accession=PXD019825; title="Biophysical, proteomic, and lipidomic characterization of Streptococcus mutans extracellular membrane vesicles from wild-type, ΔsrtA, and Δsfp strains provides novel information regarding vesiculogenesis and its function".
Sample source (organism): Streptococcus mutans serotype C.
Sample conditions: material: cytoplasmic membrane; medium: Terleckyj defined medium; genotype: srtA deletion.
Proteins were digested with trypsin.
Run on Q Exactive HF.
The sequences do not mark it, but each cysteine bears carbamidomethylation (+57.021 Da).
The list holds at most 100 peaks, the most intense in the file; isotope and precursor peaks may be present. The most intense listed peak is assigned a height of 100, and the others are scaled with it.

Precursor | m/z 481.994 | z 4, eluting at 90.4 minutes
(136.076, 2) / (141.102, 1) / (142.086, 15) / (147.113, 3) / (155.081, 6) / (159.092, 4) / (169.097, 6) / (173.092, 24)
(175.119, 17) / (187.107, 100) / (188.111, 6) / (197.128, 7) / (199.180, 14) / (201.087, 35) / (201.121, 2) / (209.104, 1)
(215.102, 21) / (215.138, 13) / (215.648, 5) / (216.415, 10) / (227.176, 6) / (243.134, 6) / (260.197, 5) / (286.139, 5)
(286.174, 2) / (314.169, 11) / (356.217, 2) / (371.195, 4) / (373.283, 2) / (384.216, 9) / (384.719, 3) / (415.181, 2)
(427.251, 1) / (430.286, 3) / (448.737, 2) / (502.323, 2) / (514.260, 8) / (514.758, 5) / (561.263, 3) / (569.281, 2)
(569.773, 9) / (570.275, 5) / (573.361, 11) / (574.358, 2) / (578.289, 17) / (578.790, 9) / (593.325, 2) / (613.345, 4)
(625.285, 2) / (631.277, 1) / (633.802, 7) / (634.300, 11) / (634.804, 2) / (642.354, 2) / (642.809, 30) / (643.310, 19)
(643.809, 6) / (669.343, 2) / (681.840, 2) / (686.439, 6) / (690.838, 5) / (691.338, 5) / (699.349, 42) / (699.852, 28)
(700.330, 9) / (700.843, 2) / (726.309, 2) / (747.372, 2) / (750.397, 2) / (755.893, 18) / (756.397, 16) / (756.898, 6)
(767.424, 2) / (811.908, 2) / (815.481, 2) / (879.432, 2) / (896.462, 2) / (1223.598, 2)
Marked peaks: 175.119 -> y1, 430.286 -> y3, 215.648 -> y3^2, 767.424 -> y6, 384.216 -> y6^2, 896.462 -> y7, 448.737 -> y7^2, 514.260 -> y8^2, 578.289 -> y9^2, 642.809 -> y10^2, 699.349 -> y11^2, 755.893 -> y12^2, 215.102 -> b2, 286.139 -> b3, 415.181 -> b4, 613.345 -> y5-NH3, 750.397 -> y6-NH3, 879.432 -> y7-NH3, 569.281 -> y9-H2O^2, 569.773 -> y9-NH3^2, 633.802 -> y10-H2O^2, 634.300 -> y10-NH3^2, 690.838 -> y11-NH3^2, 747.372 -> y12-NH3^2, 811.908 -> y13-NH3^2, 187.107 -> a2, 173.092 -> internal AE-CO, 199.180 -> internal IL-CO, 201.087 -> internal AE, 209.104 -> internal HA, 215.138 -> internal EI-CO, 227.176 -> internal IL, 243.134 -> internal EI, 314.169 -> internal AEI, 356.217 -> internal EIL, 427.251 -> internal AEIL, 188.111 -> a2 iso1, 384.719 -> y6^2 iso1, 514.758 -> y8^2 iso1, 570.275 -> y9-NH3^2 iso1, 578.790 -> y9^2 iso1, 634.804 -> y10-NH3^2 iso1, 643.310 -> y10^2 iso1, 643.809 -> y10^2 iso2, 691.338 -> y11-NH3^2 iso1, 699.852 -> y11^2 iso1, 756.397 -> y12^2 iso1, 756.898 -> y12^2 iso2
Candidates, best first: {"DVAEILEQMEHAEVRR": "99%"}
Elemental formula: C80H133N25O28S
Calculated monoisotopic mass: 1923.9473 Da
Protein: Polyribonucleotide nucleotidyltransferase (pnp, Q8DWB2)
Measured neutral mass: 1923.947 Da